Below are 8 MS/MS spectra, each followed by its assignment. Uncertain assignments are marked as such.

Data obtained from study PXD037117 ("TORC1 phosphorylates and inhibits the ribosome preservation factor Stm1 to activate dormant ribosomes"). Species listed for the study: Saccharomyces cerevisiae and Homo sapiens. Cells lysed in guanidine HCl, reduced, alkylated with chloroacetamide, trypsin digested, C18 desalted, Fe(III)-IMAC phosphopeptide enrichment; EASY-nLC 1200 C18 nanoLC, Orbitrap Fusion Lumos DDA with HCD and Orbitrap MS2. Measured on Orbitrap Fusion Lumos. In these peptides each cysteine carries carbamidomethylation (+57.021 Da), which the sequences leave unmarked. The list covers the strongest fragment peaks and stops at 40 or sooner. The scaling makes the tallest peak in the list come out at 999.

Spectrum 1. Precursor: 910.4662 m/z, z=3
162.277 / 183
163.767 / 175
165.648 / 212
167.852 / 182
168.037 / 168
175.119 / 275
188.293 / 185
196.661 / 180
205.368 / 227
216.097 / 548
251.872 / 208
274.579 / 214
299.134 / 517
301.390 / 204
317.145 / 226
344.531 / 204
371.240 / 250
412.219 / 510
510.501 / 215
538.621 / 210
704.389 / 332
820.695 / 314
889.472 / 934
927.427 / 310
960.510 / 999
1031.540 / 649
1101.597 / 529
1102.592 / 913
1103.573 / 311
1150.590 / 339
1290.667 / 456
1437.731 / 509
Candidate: none found
Observed mass: 2728.377 Da

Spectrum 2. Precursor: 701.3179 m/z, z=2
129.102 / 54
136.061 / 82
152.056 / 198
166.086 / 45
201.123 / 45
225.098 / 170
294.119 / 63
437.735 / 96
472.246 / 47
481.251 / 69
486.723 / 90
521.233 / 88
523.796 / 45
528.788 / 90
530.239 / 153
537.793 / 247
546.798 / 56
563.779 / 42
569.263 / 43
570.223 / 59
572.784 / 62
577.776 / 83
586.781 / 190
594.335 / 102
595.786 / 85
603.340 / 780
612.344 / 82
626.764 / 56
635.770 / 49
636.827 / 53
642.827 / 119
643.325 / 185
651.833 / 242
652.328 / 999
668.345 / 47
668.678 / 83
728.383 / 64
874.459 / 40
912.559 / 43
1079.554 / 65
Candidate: SHS(ph)RKNS(ph)LSLL
Reliability: fair
Could also be: SHS(ph)RKNSLS(ph)LL - speculative
Too few site-determining ions to place the modification firmly.
Observed mass: 1400.621 Da
Marked peaks, assuming the first: 225.10 [b2], 294.12 [b3-H3PO4], 486.72 [b8-H3PO4++], 530.24 [b9-H3PO4++], 570.22 [b9-H2O++], 586.78 [b10-H3PO4++], 626.76 [b10-H2O++], 635.77 [b10++], 652.33 [prec-H3PO4++], 912.56 [y8-H3PO4], 1079.55 [y9-H3PO4]

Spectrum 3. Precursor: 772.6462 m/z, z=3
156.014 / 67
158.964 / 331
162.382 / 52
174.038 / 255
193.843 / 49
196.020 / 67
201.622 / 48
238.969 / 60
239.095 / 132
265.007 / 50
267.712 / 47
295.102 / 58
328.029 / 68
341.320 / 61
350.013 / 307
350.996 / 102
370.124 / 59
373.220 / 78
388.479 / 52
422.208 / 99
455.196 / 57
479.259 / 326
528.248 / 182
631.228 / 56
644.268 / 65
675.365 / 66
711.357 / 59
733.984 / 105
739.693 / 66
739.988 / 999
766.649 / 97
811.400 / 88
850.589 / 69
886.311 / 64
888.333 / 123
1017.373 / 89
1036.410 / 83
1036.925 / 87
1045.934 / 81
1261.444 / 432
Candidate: unidentified
Observed mass: 2314.917 Da

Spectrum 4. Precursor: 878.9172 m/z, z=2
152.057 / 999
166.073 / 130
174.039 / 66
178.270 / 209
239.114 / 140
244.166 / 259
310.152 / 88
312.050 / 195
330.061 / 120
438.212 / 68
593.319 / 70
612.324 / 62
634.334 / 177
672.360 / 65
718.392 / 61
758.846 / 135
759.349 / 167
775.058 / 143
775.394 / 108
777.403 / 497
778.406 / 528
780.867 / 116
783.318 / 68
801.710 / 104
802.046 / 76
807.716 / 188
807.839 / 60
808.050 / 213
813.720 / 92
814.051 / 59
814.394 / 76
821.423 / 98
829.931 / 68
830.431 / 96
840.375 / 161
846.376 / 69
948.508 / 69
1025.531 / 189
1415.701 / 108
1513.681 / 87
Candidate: no confident match
Observed mass: 1755.820 Da

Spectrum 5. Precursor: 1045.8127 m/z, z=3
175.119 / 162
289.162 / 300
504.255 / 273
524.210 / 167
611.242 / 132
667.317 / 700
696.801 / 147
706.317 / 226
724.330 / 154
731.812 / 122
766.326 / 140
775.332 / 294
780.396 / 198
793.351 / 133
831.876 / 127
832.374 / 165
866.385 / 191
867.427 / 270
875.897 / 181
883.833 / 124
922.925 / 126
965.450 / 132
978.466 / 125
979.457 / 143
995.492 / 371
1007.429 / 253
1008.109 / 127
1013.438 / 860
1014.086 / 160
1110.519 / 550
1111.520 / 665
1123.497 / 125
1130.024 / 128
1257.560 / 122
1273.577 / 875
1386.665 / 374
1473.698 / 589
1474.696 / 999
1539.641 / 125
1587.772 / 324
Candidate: PDSSHSIS(ph)SKDVASAISLYDQSIYTNNR
Reliability: tentative
Could also be: PDSSHSISS(ph)KDVASAISLYDQSIYTNNR - speculative; PDSSHSISSKDVAS(ph)AISLYDQSIYTNNR - speculative; PDSSHS(ph)ISSKDVASAISLYDQSIYTNNR - speculative
Too few site-determining ions to place the modification firmly.
Observed mass: 3134.416 Da
Marked peaks, assuming the first: 175.12 [y1], 289.16 [y2], 504.26 [y4], 524.21 [b5], 611.24 [b6], 667.32 [y5], 706.32 [b7-H2O], 724.33 [b7], 766.33 [b15-H2O++], 775.33 [b15++], 780.40 [y6], 793.35 [b8-H3PO4], 831.88 [b16++], 832.37 [b16++ isotope], 866.39 [b17-H2O++], 867.43 [y7], 922.93 [b18-H2O++], 978.47 [y8-NH3], 979.46 [y8-NH3 isotope], 995.49 [y8], 1110.52 [y9], 1111.52 [y9 isotope], 1123.50 [b11-H3PO4], 1273.58 [y10], 1386.67 [y11], 1473.70 [y12], 1474.70 [y12 isotope]

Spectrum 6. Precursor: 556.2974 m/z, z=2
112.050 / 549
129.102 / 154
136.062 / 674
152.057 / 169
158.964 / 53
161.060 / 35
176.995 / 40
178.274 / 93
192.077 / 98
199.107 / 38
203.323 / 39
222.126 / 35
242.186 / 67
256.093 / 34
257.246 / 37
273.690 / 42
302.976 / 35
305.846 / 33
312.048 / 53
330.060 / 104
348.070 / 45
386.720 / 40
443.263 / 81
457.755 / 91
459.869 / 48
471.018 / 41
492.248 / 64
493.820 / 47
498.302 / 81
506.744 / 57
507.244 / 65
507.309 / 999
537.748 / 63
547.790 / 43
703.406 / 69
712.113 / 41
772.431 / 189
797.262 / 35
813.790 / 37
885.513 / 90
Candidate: unknown
Observed mass: 1110.580 Da

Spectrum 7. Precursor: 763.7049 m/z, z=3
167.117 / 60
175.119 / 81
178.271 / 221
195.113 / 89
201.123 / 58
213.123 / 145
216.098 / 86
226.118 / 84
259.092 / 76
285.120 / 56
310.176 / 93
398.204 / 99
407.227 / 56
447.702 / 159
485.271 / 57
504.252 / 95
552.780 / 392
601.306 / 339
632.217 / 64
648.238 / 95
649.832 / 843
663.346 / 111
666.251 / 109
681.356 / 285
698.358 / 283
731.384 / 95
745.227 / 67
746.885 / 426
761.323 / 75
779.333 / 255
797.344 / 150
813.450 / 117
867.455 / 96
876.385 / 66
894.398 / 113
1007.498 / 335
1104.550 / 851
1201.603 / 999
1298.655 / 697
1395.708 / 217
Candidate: NTS(ph)LTSLPPPPPPQFSEMLR
Reliability: fair
Could also be: NTSLT(ph)SLPPPPPPQFSEMLR - speculative; NTSLTS(ph)LPPPPPPQFSEMLR - speculative; NT(ph)SLTSLPPPPPPQFSEMLR - speculative
Too few site-determining ions to place the modification firmly.
Observed mass: 2288.093 Da
Marked peaks, assuming the first: 167.12 [internal PP-CO], 175.12 [y1], 195.11 [internal PP], 201.12 [internal SL], 216.10 [b2], 226.12 [internal PQ], 285.12 [b3-H3PO4], 398.20 [b4-H3PO4], 504.25 [y8++], 552.78 [y9++], 601.31 [y10++], 649.83 [y11++], 666.25 [b6-H2O], 698.36 [y12++], 746.89 [y13++], 779.33 [b7-H2O], 797.34 [b7], 876.39 [b8-H2O], 894.40 [b8], 1007.50 [y8], 1104.55 [y9], 1201.60 [y10], 1298.66 [y11], 1395.71 [y12]

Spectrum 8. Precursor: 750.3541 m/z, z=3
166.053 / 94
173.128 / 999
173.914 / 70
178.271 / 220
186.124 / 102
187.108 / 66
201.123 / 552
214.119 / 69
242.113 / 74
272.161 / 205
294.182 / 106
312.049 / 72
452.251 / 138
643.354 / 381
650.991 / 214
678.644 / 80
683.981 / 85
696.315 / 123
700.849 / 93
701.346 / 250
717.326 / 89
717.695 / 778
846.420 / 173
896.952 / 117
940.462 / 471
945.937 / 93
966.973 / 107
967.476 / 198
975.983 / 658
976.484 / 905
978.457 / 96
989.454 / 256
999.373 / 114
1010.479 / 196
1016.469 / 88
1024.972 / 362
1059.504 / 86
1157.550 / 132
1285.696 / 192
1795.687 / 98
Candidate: unidentified
Observed mass: 2248.040 Da